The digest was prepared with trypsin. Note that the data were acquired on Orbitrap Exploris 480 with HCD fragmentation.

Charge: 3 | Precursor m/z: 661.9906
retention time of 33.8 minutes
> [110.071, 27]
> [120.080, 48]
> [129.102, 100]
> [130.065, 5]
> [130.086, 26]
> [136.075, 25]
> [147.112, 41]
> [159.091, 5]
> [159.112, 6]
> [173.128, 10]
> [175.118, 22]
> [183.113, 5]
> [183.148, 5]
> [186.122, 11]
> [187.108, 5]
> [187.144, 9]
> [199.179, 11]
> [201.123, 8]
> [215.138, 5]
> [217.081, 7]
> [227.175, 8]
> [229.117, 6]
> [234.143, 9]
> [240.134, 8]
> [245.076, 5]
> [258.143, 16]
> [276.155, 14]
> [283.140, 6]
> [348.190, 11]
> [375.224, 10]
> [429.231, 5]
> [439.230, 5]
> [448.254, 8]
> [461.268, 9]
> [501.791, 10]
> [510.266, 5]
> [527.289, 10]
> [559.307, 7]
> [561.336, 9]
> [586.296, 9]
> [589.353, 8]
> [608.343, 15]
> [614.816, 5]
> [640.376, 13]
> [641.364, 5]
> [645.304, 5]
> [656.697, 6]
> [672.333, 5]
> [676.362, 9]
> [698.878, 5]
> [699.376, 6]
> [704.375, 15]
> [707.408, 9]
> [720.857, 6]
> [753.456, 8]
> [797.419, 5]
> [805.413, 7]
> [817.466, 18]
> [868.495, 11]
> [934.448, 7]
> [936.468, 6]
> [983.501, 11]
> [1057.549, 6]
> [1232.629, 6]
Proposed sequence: KGYVIDEENDNVFINSK
Match probability: 0.99
Formula: C87H134N22O31; Calculated mass: 1982.9585 Da; Backbone bonds with an ion: 13 of 16; Precursor neutral mass: 1982.950 Da; Residues the ladder does not order: K1-G2, Y3-V4, D10-N11
Fragment annotation:
  147.112 y1
  234.143 y2
  348.190 y3
  461.268 y4
  608.343 y5
  707.408 y6
  936.468 y8
  186.122 b2
  448.254 b4
  561.336 b5
  676.362 b6
  805.413 b7
  934.448 b8
  129.102 y1-18
  130.086 y1-17
  120.080 F immonium
  136.075 Y immonium